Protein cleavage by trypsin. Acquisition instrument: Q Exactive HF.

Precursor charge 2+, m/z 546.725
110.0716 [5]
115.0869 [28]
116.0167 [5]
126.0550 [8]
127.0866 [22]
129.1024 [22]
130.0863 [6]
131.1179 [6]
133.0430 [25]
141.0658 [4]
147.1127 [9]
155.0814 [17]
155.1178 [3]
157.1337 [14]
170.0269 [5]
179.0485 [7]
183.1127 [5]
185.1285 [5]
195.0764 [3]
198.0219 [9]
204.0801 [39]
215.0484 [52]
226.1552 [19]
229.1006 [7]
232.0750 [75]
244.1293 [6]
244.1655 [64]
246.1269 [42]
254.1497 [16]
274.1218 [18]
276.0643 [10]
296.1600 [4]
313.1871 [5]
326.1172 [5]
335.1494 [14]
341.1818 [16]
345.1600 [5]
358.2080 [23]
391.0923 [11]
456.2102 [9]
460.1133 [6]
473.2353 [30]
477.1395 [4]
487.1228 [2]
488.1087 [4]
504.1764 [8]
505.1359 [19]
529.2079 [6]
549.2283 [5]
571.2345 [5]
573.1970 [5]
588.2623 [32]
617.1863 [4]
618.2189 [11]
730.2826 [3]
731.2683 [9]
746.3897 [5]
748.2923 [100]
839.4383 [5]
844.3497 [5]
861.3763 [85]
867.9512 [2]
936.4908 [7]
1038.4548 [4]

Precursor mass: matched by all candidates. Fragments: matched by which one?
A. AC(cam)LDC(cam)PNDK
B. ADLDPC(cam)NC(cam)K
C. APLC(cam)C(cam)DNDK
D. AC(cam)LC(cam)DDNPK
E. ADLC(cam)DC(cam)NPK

The peptide is AC(cam)LC(cam)DDNPK (D).

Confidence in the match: 99%
Ions assigned: 748.2923 is y6+; 861.3763 is y7+; 232.0750 is b2+; 244.1655 is y2+; 246.1269 is C(cam)L-CO internal; 204.0801 is a2+; 588.2623 is y5+; 473.2353 is y4+; 133.0430 is immonium C(cam); 358.2080 is y3+; 129.1024 is y1-H2O+; 226.1552 is y2-H2O+; 505.1359 is C(cam)DDN internal; 274.1218 is C(cam)L internal; 341.1818 is y3-NH3+; 391.0923 is C(cam)DD internal; 276.0643 is C(cam)D internal; 456.2102 is y4-NH3+; 147.1127 is y1+; 731.2683 is y6-NH3+; 504.1764 is LC(cam)DD internal; 130.0863 is y1-NH3+; 844.3497 is y7-NH3+; 345.1600 is b3+; 571.2345 is y5-NH3+; 730.2826 is y6-H2O+